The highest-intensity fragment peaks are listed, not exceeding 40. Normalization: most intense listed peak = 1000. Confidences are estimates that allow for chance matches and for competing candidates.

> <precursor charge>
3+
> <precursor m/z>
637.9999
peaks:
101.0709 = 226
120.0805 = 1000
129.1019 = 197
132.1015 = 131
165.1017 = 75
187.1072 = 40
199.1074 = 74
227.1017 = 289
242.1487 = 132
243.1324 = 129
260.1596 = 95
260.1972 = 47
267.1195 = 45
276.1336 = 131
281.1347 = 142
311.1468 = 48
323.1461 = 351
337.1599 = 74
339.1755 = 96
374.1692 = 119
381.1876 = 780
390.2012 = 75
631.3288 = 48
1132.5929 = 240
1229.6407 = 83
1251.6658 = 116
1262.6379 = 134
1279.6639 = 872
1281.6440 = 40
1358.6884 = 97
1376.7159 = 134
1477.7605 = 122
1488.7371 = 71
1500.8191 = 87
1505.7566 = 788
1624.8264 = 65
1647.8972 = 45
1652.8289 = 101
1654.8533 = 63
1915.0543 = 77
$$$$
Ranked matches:
1. KLTGKDVNFEFPEFQL | 90%
Mods: none
Calculated monoisotopic mass: 1910.9778 Da
Matched intensity: 68%
Bonds covered: 6 of 15
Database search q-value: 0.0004
Species: Homo sapiens
Measured neutral mass: 1910.978 Da
Stretches of unproven order: K1-E10
Peak assignments:
132.10	y1
260.16	y2
1132.59	b10
1279.66	b11
1376.72	b12
1505.76	b13
1652.83	b14
242.15	y2-H2O
243.13	y2-NH3
390.20	y3-NH3
1262.64	b11-NH3
631.33	b11-H2O^2
1488.74	b13-NH3
1251.67	a11
1477.76	a13
1624.83	a14
199.11	int. PE-CO
227.10	int. PE
276.13	int. FQ
374.17	int. EFP
101.07	Q immonium
120.08	F immonium

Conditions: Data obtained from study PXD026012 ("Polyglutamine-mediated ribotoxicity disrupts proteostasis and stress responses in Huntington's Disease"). Species in the dataset: Homo sapiens and Mus musculus. The study asks how polyglutamine-expanded huntingtin disrupts translation, leading to ribosome pausing, collisions and eIF5A depletion in Huntington's disease models. Proteomics was done on isolated polysomes, including RNase-digested polysomes, and on detergent-resistant aggregate fractions from HD mouse brain and cultured cells. Conditions of this sample: method: HCD, Orbitrap MS/MS peak list (MaxQuant). Enzyme: trypsin. Peaks come from MaxQuant's processed lists, in which most multiply charged fragments are given as 1+.